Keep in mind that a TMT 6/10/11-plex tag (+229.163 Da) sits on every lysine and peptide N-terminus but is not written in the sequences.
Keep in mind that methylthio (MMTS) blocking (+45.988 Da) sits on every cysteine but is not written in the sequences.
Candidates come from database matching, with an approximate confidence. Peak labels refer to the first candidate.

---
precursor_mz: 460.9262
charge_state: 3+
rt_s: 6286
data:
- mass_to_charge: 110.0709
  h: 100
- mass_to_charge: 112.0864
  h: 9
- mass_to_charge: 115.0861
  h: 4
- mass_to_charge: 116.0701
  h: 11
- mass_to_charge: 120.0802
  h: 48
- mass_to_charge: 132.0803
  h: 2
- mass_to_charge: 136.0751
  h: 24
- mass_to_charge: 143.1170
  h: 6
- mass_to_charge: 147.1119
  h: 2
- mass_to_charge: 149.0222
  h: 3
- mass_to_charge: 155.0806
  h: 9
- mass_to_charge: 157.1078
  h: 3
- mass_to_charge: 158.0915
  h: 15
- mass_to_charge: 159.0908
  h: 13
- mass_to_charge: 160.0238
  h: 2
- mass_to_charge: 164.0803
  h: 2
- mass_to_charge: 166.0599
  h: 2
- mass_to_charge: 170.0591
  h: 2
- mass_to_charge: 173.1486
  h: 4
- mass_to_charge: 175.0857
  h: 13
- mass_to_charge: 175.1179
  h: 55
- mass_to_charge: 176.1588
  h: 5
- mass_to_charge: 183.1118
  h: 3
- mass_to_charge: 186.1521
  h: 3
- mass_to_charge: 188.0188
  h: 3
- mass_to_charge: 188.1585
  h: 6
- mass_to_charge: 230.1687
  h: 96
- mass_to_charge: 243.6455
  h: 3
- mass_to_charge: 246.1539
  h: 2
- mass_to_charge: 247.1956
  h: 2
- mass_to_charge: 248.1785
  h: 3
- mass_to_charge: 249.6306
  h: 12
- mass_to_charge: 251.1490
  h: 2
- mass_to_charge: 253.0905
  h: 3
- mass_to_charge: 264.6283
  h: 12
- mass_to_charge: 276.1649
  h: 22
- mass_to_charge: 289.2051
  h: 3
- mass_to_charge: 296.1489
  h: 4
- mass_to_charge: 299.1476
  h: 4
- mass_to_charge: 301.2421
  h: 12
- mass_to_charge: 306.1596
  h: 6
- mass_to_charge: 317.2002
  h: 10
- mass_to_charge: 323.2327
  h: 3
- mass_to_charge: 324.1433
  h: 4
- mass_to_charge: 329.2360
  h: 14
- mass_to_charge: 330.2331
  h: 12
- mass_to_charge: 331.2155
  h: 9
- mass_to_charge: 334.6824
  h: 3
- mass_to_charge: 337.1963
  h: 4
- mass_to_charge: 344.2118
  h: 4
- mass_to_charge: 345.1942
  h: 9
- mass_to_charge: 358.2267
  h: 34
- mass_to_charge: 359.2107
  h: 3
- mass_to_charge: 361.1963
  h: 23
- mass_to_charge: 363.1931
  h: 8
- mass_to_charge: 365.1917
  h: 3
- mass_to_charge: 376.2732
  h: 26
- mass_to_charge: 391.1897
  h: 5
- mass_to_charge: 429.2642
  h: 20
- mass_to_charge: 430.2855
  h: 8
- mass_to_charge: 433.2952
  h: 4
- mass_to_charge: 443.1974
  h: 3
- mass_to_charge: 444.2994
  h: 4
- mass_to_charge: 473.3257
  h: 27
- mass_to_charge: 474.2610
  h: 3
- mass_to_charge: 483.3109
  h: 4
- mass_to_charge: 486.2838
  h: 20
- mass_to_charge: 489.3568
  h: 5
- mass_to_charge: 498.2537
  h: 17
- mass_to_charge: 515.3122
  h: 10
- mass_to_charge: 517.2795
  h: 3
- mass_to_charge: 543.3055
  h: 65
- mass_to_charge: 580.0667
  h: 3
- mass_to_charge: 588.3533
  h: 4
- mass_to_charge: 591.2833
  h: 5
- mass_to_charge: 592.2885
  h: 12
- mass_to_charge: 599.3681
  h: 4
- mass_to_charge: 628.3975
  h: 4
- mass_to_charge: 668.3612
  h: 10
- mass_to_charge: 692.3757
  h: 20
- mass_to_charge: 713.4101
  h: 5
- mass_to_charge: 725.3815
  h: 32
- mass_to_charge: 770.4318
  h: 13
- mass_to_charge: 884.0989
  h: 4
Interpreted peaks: 175.1179 y1 | 361.1963 y2 | 498.2537 y3 | 249.6306 y3^2 | 668.3612 y5 | 334.6824 y5^2 | 725.3815 y6 | 363.1931 y6^2 | 358.2267 b1 | 429.2642 b2 | 486.2838 b3 | 543.3055 b4 | 713.4101 b6 | 770.4318 b7 | 157.1078 y1-H2O | 158.0915 y1-NH3 | 330.2331 a1 | 515.3122 a4 | 251.1490 internal LH | 296.1489 internal HW-CO | 324.1433 internal HW | 365.1917 internal GGLH | 110.0709 Imm-H | 112.0864 Imm-R-NH3 | 159.0908 Imm-W | 230.1687 cleaved tag
Plausible peptides:
  QAGGLGGLHWR	0.99
Modified residues: only the fixed ones
Calculated mass: 1379.7625 Da
Error: -4.1 ppm
Cleavages seen: 10 of 10
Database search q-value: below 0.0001
Measured neutral mass: 1379.757 Da
Residues whose order the peaks leave open: none

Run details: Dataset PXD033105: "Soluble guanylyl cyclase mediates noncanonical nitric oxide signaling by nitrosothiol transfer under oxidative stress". Species listed for the study: Mus musculus and Rattus norvegicus. The digest was prepared with trypsin. Recorded on Q Exactive HF.